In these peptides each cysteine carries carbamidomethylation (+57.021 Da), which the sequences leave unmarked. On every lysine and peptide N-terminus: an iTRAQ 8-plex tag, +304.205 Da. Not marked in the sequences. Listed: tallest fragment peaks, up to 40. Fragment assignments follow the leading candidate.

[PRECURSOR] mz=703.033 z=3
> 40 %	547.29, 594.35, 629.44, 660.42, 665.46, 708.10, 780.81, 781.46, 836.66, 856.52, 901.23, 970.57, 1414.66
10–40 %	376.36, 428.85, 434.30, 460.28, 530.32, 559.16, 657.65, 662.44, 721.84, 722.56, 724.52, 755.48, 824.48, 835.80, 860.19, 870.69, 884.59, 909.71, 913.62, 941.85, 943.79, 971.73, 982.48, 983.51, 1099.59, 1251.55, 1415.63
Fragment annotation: 376.36 -> b1; 428.85 -> y8²⁺; 460.28 -> y4; 530.32 -> y5-NH3; 547.29 -> y5; 594.35 -> b3; 660.42 -> y6; 708.10 -> y13²⁺; 724.52 -> b11²⁺; 780.81 -> b12²⁺; 824.48 -> b13²⁺; 856.52 -> y8; 860.19 -> b14²⁺; 909.71 -> b15²⁺; 913.62 -> y9; 970.57 -> y10; 971.73 -> y10 13C; 1099.59 -> y11; 1251.55 -> b9; 1414.66 -> y13; 1415.63 -> y13 13C
Suggested sequence: AM(ox)AVPW(diox)EGGPVLSAVDR
Certainty: 85%
Modifications: oxidation on M2 and dioxidation on W6; Chemical formula: C85[13C]7H147N24[15N]O29S; Monoisotopic mass: 2106.0722 Da; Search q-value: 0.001; Residues whose order the peaks leave open: M2-A3, P5-W6, P10-V11, D16-R17

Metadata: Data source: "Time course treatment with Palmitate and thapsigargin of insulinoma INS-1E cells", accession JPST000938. The sample comes from Rattus rattus. Recorded for this sample: material: INS-1E insulinoma cells; strain: INS-1E. Protein cleavage by trypsin. Spectra were acquired by CID fragmentation; the instrument was LTQ Orbitrap Velos. Expect fragment mass errors of up to 0.5 m/z.